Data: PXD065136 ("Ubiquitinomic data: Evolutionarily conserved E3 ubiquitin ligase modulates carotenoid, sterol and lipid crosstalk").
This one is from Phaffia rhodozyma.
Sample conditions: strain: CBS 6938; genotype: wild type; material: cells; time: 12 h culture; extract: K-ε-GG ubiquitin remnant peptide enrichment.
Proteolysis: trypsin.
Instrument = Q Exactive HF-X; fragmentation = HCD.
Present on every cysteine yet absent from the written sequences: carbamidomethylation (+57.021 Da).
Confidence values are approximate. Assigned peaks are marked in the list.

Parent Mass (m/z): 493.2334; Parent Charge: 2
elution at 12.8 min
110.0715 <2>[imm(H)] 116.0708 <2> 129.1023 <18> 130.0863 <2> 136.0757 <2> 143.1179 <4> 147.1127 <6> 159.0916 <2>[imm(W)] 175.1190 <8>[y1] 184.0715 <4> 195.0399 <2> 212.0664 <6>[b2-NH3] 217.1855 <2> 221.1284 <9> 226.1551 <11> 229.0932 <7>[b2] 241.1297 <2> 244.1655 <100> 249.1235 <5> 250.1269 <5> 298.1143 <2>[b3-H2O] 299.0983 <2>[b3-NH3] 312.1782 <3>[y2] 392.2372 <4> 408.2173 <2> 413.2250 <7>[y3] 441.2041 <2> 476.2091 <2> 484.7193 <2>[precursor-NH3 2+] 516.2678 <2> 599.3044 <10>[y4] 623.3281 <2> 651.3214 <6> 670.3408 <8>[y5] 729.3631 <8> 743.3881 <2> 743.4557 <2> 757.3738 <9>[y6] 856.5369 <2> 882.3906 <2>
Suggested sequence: NNSAWTHR - very strong
PTMs: none
Precursor mass error: -0.3 ppm
Explained intensity: 25%
Cleavages seen: 6 of 7
Observed mass: 984.452 Da